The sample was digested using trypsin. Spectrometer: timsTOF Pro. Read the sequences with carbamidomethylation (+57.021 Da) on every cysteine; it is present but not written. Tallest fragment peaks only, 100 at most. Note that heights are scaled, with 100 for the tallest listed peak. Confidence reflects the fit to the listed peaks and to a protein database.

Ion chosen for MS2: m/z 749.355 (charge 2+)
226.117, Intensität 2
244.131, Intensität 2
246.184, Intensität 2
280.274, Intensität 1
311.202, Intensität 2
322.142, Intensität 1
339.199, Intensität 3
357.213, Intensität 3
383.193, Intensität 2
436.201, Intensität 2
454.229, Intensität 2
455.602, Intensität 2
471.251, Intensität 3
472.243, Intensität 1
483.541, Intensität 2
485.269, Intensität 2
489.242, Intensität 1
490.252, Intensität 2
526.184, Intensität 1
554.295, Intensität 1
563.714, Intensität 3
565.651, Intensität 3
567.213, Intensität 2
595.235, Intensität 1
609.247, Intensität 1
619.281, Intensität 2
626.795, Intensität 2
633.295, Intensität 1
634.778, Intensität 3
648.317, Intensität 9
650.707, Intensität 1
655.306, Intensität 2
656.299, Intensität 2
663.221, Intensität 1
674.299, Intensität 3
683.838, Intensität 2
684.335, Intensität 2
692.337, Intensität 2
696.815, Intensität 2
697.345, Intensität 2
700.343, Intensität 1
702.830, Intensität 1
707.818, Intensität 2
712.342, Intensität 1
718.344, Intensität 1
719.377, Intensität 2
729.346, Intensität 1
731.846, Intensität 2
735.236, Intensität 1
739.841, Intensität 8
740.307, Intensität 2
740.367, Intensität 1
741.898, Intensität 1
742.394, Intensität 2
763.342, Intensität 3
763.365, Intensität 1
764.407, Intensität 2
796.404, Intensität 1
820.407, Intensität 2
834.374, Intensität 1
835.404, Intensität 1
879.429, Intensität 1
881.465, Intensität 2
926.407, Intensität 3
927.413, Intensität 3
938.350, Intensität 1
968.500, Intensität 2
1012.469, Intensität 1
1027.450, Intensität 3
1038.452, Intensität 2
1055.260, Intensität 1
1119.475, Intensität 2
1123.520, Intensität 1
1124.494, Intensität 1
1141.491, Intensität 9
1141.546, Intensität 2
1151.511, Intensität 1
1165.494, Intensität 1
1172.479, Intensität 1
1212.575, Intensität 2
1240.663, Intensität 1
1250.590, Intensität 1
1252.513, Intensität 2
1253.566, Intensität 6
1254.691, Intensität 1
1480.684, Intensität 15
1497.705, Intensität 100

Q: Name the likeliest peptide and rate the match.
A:
* DKLNTYDTGDEVK, confident, 99%

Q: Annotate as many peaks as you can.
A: y2 = 246.18, y4 = 490.25, y6 = 648.32, y7 = 763.34, y8 = 926.41, y9 = 1027.45, y10 = 1141.49, b2 = 244.13, b3 = 357.21, b4 = 471.25, b11 = 1252.51, y4-H2O = 472.24, y10-NH3 = 1124.49, y11-NH3^2+ = 619.28, b2-H2O = 226.12, b3-H2O = 339.20, b4-NH3 = 454.23, b5-H2O = 554.30, b6-NH3 = 718.34, parent = 1497.71, y8 13C = 927.41